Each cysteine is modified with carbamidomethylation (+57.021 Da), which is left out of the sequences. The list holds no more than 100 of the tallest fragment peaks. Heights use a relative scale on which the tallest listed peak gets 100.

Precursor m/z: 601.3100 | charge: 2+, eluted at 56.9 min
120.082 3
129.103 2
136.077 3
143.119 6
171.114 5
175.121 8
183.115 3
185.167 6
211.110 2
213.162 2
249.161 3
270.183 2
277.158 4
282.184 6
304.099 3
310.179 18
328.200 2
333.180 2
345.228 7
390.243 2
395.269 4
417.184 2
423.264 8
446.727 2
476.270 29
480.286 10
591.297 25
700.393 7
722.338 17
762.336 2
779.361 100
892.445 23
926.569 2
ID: [Gln->pyro-Glu]-QVVLGMDMGLR
Match probability: 0.99
Mods: cyclisation to pyroglutamate on the N-terminus; Calculated mass: 1200.5995 Da; Error: +4.9 ppm; Explained intensity: 91%
Identified fragments:
ion	m/z
y1	175.121
y3	345.228
y4	476.270
y5	591.297
y6	722.338
y7	779.361
y8	892.445
y8^2	446.727
b2	211.110
b3	310.179
b4	423.264
b5	480.286
y3-17	328.200
y7-17	762.336
a2	183.115
a3	282.184
a4	395.269
LG-28 internal	143.119
LG internal	171.114
VL-28 internal	185.167
VL internal	213.162
VLG internal	270.183
GMD internal	304.099
LGMD internal	417.184

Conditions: The origin of the sample is Homo sapiens. Fragmentation mode: HCD.